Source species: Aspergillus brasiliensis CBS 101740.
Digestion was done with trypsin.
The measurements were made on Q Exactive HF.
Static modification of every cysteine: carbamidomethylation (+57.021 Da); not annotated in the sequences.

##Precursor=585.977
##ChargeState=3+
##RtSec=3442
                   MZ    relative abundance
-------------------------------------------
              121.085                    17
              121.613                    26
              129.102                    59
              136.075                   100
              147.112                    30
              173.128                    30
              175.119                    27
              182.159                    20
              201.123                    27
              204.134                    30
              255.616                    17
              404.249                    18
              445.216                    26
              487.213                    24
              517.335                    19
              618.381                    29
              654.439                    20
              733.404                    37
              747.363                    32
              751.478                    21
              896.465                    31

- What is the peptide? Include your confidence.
  FLKENDLYDTLTVGK (confidence 0.99)

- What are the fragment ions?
  136.075 Imm-Y, 129.102 y1-H2O, 733.404 y7, 747.363 b6, 896.465 y8, 147.112 y1, 173.128 int(TV-CO), 204.134 y2, 618.381 y6, 201.123 int(TV), 487.213 int(KEND), 517.335 y5, 404.249 y4

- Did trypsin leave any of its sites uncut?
  1: after K3.